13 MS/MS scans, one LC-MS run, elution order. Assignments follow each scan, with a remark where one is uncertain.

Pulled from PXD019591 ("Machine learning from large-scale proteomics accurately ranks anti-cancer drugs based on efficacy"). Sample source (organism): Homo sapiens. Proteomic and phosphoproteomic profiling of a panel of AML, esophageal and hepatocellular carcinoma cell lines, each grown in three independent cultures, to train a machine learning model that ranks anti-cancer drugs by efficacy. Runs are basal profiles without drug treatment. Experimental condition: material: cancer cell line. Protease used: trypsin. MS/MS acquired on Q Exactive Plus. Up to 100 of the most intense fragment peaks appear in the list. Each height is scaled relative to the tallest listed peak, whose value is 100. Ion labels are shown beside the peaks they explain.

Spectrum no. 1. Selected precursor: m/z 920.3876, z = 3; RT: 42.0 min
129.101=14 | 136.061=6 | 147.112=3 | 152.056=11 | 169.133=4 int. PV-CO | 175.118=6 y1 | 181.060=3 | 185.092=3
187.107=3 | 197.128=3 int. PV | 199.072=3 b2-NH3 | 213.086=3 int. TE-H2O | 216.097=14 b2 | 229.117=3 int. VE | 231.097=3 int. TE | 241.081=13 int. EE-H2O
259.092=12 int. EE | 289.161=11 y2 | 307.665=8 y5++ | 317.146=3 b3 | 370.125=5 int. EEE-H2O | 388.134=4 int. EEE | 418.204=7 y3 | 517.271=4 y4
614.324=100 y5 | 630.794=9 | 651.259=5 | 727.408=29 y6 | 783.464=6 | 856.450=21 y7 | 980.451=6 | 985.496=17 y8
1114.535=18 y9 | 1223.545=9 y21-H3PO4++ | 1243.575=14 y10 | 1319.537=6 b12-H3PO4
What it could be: {"SQTTTERDS[Phospho]DTDVEEEELPVENR": "35%", "SQTT[Phospho]TERDSDTDVEEEELPVENR": "25%", "SQTTT[Phospho]ERDSDTDVEEEELPVENR": "20%", "SQTTTERDSDT[Phospho]DVEEEELPVENR": "15%"}
Protein match: Mediator of DNA damage checkpoint protein 1 (MDC1, Q14676)
Measured neutral mass: 2758.141 Da

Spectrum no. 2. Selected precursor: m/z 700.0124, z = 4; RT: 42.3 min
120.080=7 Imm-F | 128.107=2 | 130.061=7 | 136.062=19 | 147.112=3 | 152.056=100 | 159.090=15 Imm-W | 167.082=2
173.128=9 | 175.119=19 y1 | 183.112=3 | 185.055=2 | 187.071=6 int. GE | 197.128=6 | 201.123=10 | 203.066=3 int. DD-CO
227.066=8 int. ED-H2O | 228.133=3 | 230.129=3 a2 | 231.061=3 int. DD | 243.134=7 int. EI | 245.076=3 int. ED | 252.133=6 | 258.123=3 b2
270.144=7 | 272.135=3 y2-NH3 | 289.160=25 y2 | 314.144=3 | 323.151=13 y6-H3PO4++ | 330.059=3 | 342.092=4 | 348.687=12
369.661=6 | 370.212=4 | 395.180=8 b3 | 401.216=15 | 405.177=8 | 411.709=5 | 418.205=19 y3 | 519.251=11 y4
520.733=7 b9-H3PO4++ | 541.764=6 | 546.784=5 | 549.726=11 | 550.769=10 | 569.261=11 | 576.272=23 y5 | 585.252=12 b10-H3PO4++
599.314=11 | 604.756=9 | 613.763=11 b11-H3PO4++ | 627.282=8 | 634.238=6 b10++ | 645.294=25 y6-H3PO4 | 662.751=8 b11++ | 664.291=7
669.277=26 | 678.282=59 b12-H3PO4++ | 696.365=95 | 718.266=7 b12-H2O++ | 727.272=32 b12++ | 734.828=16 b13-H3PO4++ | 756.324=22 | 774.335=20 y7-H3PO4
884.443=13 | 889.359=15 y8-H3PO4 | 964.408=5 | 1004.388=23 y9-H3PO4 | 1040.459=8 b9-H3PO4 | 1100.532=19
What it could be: {"WAHDKFS[Phospho]GEEGEIEDDES[Phospho]GTENR": "99%"}
Matched intensity: 46%
Bonds covered: 10 of 22
Protein match: Thyroid hormone receptor-associated protein 3 (THRAP3, Q9Y2W1)
Measured neutral mass: 2796.020 Da
Residues whose order the peaks leave open: W1-A2, D4-E10, I13-S18

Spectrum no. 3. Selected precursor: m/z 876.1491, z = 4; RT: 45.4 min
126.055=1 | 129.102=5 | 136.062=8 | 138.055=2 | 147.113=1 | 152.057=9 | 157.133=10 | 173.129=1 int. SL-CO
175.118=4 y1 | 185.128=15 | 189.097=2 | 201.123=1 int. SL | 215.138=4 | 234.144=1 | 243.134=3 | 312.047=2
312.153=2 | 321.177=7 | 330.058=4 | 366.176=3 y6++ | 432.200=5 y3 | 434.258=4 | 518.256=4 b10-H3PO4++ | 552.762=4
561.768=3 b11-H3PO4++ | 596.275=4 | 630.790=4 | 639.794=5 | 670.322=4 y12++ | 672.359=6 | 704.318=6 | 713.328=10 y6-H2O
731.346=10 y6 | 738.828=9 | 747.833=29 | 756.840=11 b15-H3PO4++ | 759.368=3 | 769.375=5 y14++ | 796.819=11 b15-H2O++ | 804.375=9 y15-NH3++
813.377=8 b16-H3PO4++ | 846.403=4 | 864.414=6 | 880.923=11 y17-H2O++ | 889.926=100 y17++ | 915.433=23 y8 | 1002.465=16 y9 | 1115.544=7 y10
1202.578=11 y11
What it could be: {"SFS[Phospho]SGLHHSLSSSESLPGSPTHSLSPSPTTPC[Carbamidomethyl]R": "20%", "SFSS[Phospho]GLHHSLSSSESLPGSPTHSLSPSPTTPC[Carbamidomethyl]R": "20%", "SFSSGLHHS[Phospho]LSSSESLPGSPTHSLSPSPTTPC[Carbamidomethyl]R": "20%", "S[Phospho]FSSGLHHSLSSSESLPGSPTHSLSPSPTTPC[Carbamidomethyl]R": "15%"}
Measured neutral mass: 3500.567 Da

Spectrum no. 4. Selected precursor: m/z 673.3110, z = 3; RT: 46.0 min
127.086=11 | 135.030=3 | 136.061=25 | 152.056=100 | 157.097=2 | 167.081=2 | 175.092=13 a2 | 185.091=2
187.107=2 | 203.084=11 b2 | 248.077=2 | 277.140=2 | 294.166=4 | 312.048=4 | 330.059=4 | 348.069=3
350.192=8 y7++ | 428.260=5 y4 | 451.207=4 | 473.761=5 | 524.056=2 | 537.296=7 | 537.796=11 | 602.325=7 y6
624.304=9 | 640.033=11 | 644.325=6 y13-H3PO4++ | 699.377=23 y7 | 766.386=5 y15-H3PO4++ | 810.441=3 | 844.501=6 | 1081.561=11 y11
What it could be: {"AMVSPFHS[Phospho]PPSTPSSPGVR": "85%"}
Matched intensity: 29%
Bonds covered: 5 of 18
Protein match: CapZ-interacting protein (RCSD1, Q6JBY9)
Measured neutral mass: 2016.911 Da
Residues whose order the peaks leave open: A1-M2, V3-S8, P9-T12, P16-R19

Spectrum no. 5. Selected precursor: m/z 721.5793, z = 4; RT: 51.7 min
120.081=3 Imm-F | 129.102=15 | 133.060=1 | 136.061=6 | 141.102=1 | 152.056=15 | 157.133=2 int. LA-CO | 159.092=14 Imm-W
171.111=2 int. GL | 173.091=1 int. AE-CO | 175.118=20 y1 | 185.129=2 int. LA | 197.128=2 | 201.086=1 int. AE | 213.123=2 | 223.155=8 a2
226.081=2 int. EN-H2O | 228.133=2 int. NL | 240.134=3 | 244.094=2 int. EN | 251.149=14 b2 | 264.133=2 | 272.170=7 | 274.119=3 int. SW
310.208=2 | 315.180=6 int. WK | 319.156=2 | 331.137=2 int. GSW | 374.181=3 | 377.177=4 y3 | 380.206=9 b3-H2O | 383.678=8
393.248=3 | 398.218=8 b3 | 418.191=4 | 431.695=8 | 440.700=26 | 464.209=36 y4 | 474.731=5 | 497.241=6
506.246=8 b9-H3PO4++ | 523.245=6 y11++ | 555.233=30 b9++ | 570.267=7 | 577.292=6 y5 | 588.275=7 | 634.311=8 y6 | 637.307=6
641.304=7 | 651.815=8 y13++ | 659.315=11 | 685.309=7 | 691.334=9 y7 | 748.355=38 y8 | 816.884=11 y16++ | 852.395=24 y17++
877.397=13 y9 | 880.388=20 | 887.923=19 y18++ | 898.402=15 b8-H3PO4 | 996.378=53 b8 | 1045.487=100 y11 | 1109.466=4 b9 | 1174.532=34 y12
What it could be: {"HLFSS[Phospho]TENLAAGSWKEPAEGGGLSSDR": "40%", "HLFS[Phospho]STENLAAGSWKEPAEGGGLSSDR": "35%", "HLFSST[Phospho]ENLAAGSWKEPAEGGGLSSDR": "20%"}
Protein match: Rab11 family-interacting protein 1 (RAB11FIP1, Q6WKZ4)
Measured neutral mass: 2882.288 Da

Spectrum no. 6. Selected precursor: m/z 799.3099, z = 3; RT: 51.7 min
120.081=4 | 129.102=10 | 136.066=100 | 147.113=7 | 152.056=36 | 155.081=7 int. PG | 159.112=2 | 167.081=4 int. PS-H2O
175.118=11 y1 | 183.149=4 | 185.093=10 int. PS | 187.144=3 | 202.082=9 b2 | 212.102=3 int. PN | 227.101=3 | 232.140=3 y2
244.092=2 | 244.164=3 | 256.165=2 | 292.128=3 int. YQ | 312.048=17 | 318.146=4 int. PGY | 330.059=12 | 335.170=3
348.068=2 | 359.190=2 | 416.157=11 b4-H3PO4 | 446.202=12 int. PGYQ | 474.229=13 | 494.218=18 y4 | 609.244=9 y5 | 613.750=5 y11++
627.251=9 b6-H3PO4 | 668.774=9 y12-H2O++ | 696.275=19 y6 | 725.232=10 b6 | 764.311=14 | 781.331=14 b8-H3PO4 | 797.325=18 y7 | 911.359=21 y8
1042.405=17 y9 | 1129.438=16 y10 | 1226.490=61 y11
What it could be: {"NSMT[Phospho]PNPGYQPSMNTSDMMGR": "95%"}
Matched intensity: 56%
Bonds covered: 12 of 20
Protein match: AT-rich interactive domain-containing protein 1A (ARID1A, O14497)
Measured neutral mass: 2394.908 Da
Residues whose order the peaks leave open: N1-S2, M3-N6, P7-Q10

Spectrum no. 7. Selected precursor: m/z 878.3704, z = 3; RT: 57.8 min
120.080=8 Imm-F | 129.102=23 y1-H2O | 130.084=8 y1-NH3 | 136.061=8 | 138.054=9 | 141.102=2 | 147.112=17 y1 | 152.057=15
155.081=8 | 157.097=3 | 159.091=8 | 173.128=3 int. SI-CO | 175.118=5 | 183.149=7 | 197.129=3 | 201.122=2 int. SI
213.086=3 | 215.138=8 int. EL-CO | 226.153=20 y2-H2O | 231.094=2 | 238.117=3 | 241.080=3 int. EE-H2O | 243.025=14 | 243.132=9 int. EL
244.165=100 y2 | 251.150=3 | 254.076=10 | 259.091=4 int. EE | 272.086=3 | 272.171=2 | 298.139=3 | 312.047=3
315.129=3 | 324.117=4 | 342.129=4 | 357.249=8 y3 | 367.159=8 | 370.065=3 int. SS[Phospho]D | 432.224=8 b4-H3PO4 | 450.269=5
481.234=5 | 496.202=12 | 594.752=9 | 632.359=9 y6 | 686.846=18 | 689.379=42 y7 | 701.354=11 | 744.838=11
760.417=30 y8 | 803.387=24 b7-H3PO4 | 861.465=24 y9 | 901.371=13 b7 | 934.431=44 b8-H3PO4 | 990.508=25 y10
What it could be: {"SFS[Phospho]KEELMSS[Phospho]DLEETAGSTSIPK": "35%", "S[Phospho]FSKEELMSS[Phospho]DLEETAGSTSIPK": "35%", "S[Phospho]FSKEELMS[Phospho]SDLEETAGSTSIPK": "15%", "SFS[Phospho]KEELMS[Phospho]SDLEETAGSTSIPK": "15%"}
Protein match: Nucleolar protein 56 (NOP56, O00567)
Measured neutral mass: 2632.089 Da

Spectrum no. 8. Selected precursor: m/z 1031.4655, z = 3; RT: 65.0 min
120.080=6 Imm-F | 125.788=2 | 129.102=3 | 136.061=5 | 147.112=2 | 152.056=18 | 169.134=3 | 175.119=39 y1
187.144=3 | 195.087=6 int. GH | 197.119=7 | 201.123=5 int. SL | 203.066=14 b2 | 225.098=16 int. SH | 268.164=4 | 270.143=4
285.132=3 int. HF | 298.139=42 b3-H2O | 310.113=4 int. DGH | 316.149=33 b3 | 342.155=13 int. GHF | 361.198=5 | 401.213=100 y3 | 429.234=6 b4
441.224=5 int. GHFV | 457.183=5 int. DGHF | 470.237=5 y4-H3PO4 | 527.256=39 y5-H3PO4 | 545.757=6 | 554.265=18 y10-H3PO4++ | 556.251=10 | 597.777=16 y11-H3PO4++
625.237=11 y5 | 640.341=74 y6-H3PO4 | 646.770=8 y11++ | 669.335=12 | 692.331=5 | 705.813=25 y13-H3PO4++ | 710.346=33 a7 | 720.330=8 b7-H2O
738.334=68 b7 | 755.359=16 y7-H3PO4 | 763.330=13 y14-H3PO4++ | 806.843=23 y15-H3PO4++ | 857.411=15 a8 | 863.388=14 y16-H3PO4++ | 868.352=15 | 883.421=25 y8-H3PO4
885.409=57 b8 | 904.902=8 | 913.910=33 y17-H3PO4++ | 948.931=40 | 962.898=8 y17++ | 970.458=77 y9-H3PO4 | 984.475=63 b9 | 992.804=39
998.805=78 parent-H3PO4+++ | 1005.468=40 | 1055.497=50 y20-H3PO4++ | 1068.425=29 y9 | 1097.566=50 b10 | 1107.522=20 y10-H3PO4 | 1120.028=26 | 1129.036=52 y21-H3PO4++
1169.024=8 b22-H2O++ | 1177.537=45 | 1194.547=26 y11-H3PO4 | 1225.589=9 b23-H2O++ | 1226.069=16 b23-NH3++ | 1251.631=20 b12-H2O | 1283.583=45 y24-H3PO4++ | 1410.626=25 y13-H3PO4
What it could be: {"DSLLDGHFVLATLSDTDSHSQDLGS[Phospho]PER": "99%"}
Matched intensity: 82%
Bonds covered: 13 of 27
Protein match: Cell cycle checkpoint control protein RAD9A (RAD9A, Q99638)
Measured neutral mass: 3091.375 Da
Residues whose order the peaks leave open: D1-S2, D5-H7, T12-D17, S18-H19, S20-L23, G24-S25, P26-E27

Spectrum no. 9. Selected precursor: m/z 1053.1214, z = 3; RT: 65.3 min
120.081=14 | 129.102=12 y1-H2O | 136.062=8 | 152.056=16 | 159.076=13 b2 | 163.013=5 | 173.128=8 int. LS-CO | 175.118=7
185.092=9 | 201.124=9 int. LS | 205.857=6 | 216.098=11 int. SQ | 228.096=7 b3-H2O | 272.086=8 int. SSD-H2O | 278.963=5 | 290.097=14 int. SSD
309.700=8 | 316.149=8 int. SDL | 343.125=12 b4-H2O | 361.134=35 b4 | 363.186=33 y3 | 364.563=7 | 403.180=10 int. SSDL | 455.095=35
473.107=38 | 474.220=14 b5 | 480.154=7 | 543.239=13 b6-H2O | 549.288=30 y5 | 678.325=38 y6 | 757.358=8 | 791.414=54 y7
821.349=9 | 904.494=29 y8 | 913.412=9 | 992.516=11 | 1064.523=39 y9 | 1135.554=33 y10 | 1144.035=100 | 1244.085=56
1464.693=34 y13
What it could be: {"ASSDLSIAS[Phospho]S[Phospho]EEDKLSQNAC[Carbamidomethyl]ILESVSEK": "45%", "ASSDLS[Phospho]IAS[Phospho]SEEDKLSQNAC[Carbamidomethyl]ILESVSEK": "20%", "ASSDLS[Phospho]IASS[Phospho]EEDKLSQNAC[Carbamidomethyl]ILESVSEK": "15%"}
Measured neutral mass: 3156.342 Da

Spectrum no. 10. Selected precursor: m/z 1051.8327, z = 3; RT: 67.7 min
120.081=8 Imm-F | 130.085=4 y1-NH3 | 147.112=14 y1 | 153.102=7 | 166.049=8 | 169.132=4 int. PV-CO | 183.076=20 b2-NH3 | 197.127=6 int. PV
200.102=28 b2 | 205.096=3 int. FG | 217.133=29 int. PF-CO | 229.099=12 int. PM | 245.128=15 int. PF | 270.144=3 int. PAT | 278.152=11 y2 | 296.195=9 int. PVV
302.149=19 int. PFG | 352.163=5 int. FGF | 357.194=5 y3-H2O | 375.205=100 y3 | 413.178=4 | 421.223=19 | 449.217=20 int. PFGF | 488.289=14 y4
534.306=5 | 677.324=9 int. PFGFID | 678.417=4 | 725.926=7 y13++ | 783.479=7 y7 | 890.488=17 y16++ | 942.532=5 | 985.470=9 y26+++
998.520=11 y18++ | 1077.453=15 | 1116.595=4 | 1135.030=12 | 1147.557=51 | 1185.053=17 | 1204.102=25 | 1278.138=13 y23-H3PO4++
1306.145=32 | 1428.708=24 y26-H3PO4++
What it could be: {"AQPFGFIDS[Phospho]DTDAEEERIPATPVVIPMK": "85%"}
Matched intensity: 67%
Bonds covered: 9 of 27
Protein match: Mediator of DNA damage checkpoint protein 1 (MDC1, Q14676)
Measured neutral mass: 3152.476 Da
Residues whose order the peaks leave open: A1-Q2, P3-D10, T11-D12, A13-E15, E16-T21, P22-V24

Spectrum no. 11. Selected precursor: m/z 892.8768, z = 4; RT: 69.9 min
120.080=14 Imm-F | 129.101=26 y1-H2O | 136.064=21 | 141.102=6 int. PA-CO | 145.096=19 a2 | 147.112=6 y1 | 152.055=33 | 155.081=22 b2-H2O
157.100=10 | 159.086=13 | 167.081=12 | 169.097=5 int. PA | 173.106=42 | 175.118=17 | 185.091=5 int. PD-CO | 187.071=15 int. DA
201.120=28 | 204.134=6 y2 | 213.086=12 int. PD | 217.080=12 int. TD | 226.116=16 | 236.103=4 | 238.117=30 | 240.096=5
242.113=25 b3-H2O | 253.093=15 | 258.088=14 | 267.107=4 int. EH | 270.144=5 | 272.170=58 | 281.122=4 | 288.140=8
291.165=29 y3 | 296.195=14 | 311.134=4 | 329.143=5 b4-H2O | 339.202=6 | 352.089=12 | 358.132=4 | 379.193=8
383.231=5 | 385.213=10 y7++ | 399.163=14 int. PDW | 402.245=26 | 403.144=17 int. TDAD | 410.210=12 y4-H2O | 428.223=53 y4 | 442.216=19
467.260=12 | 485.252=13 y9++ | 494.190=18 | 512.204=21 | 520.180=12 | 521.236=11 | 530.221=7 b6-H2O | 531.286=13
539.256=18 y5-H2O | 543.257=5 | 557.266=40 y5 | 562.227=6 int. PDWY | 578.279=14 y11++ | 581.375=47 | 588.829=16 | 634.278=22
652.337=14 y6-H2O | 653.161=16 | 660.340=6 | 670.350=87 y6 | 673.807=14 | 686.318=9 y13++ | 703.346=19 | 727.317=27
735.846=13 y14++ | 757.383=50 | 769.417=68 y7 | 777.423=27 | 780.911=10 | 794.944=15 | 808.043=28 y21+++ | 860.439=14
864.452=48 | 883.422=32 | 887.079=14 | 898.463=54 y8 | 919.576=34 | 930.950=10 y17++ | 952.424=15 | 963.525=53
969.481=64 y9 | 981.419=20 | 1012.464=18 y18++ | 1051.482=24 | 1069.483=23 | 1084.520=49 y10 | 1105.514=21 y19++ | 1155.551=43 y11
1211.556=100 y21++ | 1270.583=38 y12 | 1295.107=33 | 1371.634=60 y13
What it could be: {"ATSSSNPS[Phospho]S[Phospho]PAPDWYKDFVTDADAEVLEHSGK": "30%", "AT[Phospho]SSSNPSS[Phospho]PAPDWYKDFVTDADAEVLEHSGK": "15%", "ATSSS[Phospho]NPSS[Phospho]PAPDWYKDFVTDADAEVLEHSGK": "15%", "ATS[Phospho]SSNPSS[Phospho]PAPDWYKDFVTDADAEVLEHSGK": "10%"}
Measured neutral mass: 3567.478 Da

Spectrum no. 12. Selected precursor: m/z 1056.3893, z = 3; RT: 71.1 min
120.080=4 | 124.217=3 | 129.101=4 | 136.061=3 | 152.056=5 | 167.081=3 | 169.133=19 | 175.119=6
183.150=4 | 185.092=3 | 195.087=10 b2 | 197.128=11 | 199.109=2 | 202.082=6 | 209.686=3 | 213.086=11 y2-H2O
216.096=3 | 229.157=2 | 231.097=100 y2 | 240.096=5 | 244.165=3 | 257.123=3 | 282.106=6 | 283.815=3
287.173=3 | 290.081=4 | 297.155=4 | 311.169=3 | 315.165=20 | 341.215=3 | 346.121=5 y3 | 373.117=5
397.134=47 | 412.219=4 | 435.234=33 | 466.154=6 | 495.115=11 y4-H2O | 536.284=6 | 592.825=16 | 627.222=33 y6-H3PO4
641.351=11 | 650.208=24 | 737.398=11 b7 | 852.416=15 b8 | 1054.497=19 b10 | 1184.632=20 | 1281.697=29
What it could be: {"GHLTSLQDAMC[Carbamidomethyl]ETMEQQLS[Phospho]SDPDS[Phospho]DPD": "35%", "GHLTSLQDAMC[Carbamidomethyl]ETMEQQLSS[Phospho]DPDS[Phospho]DPD": "25%", "GHLTSLQDAMC[Carbamidomethyl]ET[Phospho]MEQQLSSDPDS[Phospho]DPD": "10%", "GHLTSLQDAMC[Carbamidomethyl]ETMEQQLS[Phospho]S[Phospho]DPDSDPD": "10%"}
Measured neutral mass: 3166.146 Da

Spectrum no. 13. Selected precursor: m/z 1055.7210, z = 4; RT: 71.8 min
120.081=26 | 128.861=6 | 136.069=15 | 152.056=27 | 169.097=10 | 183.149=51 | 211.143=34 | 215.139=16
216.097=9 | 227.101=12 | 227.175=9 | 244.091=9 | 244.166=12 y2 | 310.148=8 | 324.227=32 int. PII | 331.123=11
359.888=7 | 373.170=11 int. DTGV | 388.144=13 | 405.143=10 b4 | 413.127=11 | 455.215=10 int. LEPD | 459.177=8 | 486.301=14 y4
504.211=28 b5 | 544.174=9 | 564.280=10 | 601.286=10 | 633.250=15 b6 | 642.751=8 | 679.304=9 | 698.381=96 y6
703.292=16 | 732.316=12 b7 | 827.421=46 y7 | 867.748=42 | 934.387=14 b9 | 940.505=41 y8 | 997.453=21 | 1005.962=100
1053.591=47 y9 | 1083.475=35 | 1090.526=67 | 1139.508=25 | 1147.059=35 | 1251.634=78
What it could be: {"MDTGVEVSDIGS[Phospho]QDAPIILS[Phospho]DSEEEEM[Oxidation]IILEPDKNPK": "35%", "MDTGVEVSDIGS[Phospho]QDAPIILSDS[Phospho]EEEEM[Oxidation]IILEPDKNPK": "25%", "MDTGVEVSDIGSQDAPIILS[Phospho]DS[Phospho]EEEEM[Oxidation]IILEPDKNPK": "20%"}
Protein match: Exosome complex component RRP45 (EXOSC9, Q06265)
Measured neutral mass: 4218.855 Da